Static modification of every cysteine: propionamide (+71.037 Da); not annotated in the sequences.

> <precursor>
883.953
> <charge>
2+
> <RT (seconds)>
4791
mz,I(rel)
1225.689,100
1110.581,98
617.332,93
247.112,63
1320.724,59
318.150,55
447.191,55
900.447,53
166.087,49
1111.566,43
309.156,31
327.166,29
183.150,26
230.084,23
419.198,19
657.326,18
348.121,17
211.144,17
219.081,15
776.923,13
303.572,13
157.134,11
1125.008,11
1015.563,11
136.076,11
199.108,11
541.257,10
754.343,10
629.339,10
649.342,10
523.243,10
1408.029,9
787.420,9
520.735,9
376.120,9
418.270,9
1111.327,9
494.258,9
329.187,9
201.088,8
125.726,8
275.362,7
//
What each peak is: y5+ (617.332) | y8+ +PAD (900.447) | y10+ +PL (1110.581) | y12+ +PI (1320.724) | b2+ +VM(ox) (247.112) | b3+ +A (318.150) | b4+ +E (447.191) | b6+ +PI (657.326) | a4+ (419.198) | PI-CO internal (183.150) | AE internal (201.088) | PI internal (211.144) | M(ox)A internal (219.081) | M(ox)AE internal (348.121) | PLPAD internal (494.258)
Assignment: VM(ox)AEPIPLPADPMELK
Estimated confidence: 0.90
Alternatives: -
Modifications: oxidation on M2 | Chemical formula: C79H131N17O24S2 | Share of listed intensity explained: 56% | Protein: SURF1-like protein (SURF1, A0AAA9TQL6) | Protein positions: 105-120 | Protein's organism: Bos taurus

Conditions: Derived from Bos taurus. The sample: strain: German Holstein; material: kidney cortex and medulla; medium: total mixed ration, 15% crude protein. Enzyme: trypsin. For these measurements the instrument was Q Exactive HF.